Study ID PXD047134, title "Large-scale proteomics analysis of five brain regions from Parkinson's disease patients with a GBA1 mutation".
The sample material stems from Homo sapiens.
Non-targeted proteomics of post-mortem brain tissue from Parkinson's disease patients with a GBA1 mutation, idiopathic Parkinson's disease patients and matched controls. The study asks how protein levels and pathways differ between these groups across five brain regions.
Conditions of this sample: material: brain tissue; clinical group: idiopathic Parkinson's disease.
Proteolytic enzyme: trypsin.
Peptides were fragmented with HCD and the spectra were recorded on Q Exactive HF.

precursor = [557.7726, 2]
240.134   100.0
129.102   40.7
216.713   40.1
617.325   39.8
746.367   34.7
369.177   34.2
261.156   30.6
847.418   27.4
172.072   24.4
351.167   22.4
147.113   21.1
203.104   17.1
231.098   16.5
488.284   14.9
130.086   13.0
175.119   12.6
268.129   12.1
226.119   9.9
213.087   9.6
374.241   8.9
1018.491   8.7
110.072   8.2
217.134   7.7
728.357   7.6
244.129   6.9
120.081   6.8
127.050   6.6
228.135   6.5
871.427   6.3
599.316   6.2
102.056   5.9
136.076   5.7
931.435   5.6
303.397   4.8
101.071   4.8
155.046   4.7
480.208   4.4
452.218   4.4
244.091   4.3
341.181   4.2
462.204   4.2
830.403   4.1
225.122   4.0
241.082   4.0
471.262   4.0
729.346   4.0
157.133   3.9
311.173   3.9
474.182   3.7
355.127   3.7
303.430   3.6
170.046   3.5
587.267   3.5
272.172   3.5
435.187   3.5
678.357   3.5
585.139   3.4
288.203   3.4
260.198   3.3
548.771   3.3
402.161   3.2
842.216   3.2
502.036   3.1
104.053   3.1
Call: N[Ammonia-loss]GITEENLNK
Match confidence: 0.50
Other possibilities: none of these (confidence 0.50)
Observed mass: 1113.531 Da
What each peak is: 102.056: E immonium | 127.050: a2 | 129.102: y1-H2O | 130.086: y1-NH3 | 147.113: y1 | 155.046: b2 | 203.104: int TE-CO | 213.087: int TE-H2O | 228.135: int NL | 231.098: int TE | 240.134: a3 | 244.091: int EN | 244.129: y2-NH3 | 261.156: y2 | 268.129: b3 | 341.181: a4 | 351.167: b4-H2O | 369.177: b4 | 374.241: y3 | 471.262: y4-NH3 | 474.182: int TEEN | 480.208: b5-H2O | 488.284: y4 | 548.771: parent-H2O^2+ | 599.316: y5-H2O | 617.325: y5 | 728.357: y6-H2O | 729.346: y6-NH3 | 746.367: y6 | 847.418: y7